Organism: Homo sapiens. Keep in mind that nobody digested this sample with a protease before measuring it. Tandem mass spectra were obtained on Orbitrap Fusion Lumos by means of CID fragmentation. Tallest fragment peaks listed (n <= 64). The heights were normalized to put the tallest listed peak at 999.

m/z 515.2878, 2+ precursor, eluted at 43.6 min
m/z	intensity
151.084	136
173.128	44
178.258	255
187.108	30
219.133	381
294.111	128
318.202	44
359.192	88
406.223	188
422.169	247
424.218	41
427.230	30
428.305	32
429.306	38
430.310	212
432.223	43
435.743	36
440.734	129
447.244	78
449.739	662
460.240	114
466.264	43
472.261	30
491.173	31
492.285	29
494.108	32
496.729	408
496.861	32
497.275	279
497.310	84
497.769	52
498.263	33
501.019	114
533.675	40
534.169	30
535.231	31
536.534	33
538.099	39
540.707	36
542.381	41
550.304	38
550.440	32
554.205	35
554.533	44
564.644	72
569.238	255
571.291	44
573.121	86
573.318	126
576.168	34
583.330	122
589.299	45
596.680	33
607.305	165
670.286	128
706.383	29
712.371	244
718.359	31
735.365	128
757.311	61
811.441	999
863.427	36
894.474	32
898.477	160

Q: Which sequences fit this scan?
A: RQGQIEVSI (confidence 98%)

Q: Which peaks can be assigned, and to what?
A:
187.108 internal VS
219.133 y2
318.202 y3
406.223 b7²⁺
427.230 internal QGQI
440.734 b8-H2O²⁺
447.244 y4
449.739 b8²⁺
583.330 b5
712.371 b6
811.441 b7
898.477 b8
Apparently also in the isolation window: ASLSTFQQM[Oxidation], 2+, precursor 514.74. Ions: y2 294.111, b4 359.192, y3 422.169, b5 460.240, y4 569.238, b6 607.305, y5 670.286, b7 735.365, b8 863.427